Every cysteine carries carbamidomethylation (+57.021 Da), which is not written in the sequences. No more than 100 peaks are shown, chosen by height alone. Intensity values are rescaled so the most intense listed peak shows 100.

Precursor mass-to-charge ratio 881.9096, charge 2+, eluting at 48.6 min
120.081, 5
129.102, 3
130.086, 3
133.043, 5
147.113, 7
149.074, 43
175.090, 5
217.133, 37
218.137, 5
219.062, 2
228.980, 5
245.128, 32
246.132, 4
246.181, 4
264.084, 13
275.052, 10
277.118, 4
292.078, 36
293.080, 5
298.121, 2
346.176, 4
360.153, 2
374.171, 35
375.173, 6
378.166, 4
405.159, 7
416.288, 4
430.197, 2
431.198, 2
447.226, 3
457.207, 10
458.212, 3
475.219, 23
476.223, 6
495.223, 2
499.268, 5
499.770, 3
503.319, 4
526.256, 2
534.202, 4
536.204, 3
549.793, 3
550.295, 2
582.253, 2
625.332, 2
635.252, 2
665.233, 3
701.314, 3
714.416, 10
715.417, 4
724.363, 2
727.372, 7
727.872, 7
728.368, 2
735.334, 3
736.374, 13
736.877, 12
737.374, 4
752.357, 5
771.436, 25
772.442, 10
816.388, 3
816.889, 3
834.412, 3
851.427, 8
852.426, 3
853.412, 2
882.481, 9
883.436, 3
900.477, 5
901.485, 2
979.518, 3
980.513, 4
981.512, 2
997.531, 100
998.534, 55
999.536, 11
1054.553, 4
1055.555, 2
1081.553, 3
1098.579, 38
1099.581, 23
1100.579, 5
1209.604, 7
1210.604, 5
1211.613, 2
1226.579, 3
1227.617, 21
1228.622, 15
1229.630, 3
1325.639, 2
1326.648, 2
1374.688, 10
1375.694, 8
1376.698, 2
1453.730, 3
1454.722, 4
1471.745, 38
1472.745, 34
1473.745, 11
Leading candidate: MCPFETPEGPNSGLVK
Posterior probability: 99%
Modifications: only the fixed ones
Precursor error: -1.1 ppm
Matched intensity: 84%
Bond coverage: 13 of 15
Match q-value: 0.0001
Measured neutral mass: 1761.805 Da
Residues the ladder does not order: P10-N11, G13-L14
Fragment ions: imm F 120.081 | y(1)-H2O 129.102 | y(1)-NH3 130.086 | imm C(cam) 133.043 | y(1) 147.113 | PF-CO internal 217.133 | PF-CO internal isotope 218.137 | PF internal 245.128 | PF internal isotope 246.132 | y(2) 246.181 | a(2) 264.084 | FE internal 277.118 | b(2) 292.078 | b(2) isotope 293.080 | FET-H2O internal 360.153 | PFE internal 374.171 | PFE internal isotope 375.173 | FET internal 378.166 | CPF internal 405.159 | y(4) 416.288 | PFET internal 475.219 | PFET internal isotope 476.223 | PEGPN internal 495.223 | y(10)++ 499.268 | y(10)++ isotope 499.770 | y(5) 503.319 | CPFE internal 534.202 | b(4) 536.204 | y(11)++ 549.793 | y(11)++ isotope 550.295 | PEGPNS internal 582.253 | PFETPE internal 701.314 | y(7) 714.416 | y(7) isotope 715.417 | y(14)-H2O++ 727.372 | y(14)-H2O++ isotope 727.872 | y(14)-H2O++ 2nd isotope 728.368 | y(14)++ 736.374 | y(14)++ isotope 736.877 | y(14)++ 2nd isotope 737.374 | y(8) 771.436 | y(8) isotope 772.442 | y(15)++ 816.388 | y(15)++ isotope 816.889 | y(9) 900.477 | y(9) isotope 901.485 | y(10)-H2O 979.518 | y(10)-NH3 980.513 | y(10)-NH3 isotope 981.512 | y(10) 997.531 | y(10) isotope 998.534 | y(10) 2nd isotope 999.536 | y(11)-NH3 1081.553 | y(11) 1098.579 | y(11) isotope 1099.581 | y(11) 2nd isotope 1100.579 | y(12)-H2O 1209.604 | y(12)-H2O isotope 1210.604 | y(12)-H2O 2nd isotope 1211.613 | y(12) 1227.617 | y(12) isotope 1228.622 | y(12) 2nd isotope 1229.630 | y(13) 1374.688 | y(13) isotope 1375.694 | y(13) 2nd isotope 1376.698 | y(14)-H2O 1453.730 | y(14)-NH3 1454.722 | y(14) 1471.745 | y(14) isotope 1472.745 | y(14) 2nd isotope 1473.745

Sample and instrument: Digestion: trypsin. Tandem mass spectra were obtained on Orbitrap Exploris 480 by means of HCD fragmentation.